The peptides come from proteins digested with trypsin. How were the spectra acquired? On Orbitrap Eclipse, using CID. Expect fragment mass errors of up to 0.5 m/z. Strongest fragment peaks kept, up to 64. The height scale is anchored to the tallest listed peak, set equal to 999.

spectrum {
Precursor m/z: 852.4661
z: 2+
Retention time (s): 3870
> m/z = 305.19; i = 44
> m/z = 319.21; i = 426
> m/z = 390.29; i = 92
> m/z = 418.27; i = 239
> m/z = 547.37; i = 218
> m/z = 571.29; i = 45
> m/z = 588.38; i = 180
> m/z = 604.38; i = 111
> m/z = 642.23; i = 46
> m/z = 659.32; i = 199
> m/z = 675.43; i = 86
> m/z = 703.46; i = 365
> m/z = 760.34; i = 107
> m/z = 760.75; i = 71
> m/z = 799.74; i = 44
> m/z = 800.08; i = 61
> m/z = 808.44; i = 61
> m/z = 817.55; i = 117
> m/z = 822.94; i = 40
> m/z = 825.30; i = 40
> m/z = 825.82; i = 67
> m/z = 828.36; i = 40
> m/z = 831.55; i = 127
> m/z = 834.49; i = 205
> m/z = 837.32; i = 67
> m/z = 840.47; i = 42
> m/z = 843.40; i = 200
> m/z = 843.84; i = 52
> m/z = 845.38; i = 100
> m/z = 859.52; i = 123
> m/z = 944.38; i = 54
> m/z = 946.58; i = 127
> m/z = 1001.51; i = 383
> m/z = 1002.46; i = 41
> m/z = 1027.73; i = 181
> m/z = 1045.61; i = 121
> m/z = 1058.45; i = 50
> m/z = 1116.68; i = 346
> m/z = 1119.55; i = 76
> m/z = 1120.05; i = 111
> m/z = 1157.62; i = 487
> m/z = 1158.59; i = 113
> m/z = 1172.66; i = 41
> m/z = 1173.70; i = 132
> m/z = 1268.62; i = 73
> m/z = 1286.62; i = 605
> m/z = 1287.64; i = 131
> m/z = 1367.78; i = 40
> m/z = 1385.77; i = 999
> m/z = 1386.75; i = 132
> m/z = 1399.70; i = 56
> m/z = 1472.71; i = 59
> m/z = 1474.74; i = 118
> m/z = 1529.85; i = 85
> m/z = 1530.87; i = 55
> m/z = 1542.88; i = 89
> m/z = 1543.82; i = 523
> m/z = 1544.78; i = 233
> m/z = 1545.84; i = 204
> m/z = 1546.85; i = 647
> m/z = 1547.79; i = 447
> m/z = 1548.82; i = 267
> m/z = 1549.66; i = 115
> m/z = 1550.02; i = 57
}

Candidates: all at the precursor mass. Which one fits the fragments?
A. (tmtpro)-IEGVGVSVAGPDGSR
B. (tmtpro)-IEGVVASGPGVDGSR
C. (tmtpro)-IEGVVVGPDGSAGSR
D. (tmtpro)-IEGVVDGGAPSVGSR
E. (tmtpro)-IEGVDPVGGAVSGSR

The answer is A, (tmtpro)-IEGVGVSVAGPDGSR.

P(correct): 99%
Ions assigned: {"y3": 319.21, "a1": 390.29, "b1": 418.27, "b2": 547.37, "y6-17": 571.29, "y6": 588.38, "b3": 604.38, "y7-17": 642.23, "y7": 659.32, "a4": 675.43, "b4": 703.46, "b5": 760.34, "y9-17": 828.36, "a6": 831.55, "parent-18^2+": 843.40, "y9": 845.38, "b6": 859.52, "y10": 944.38, "b7": 946.58, "y11": 1001.51, "y11 isotope": 1002.46, "b8": 1045.61, "b9": 1116.68, "y13": 1157.62, "y13 isotope": 1158.59, "b10": 1173.70, "y14-18": 1268.62, "y14": 1286.62, "y14 isotope": 1287.64, "b12-18": 1367.78, "b12": 1385.77, "b12 isotope": 1386.75, "b14": 1529.85, "b14 isotope": 1530.87}